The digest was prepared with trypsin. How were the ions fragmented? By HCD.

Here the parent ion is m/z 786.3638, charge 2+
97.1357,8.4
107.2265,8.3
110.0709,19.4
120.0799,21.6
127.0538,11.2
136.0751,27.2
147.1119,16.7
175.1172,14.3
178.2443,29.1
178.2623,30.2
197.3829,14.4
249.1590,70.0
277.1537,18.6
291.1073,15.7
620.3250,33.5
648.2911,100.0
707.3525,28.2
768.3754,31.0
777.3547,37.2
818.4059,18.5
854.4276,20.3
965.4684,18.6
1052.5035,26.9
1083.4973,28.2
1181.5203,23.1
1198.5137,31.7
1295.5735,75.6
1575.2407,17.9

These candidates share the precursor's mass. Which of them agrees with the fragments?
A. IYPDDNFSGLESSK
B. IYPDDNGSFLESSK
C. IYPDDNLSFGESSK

It's A: IYPDDNFSGLESSK.

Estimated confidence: near certain, 99%
Labelled peaks: immonium F 120.0799 | immonium Y 136.0751 | y1 147.1119 | a2 249.1590 | b2 277.1537 | y6 620.3250 | y12^2 648.2911 | y7 707.3525 | precursor-18^2 777.3547 | y8 854.4276 | y10 1083.4973 | y11 1198.5137 | y12 1295.5735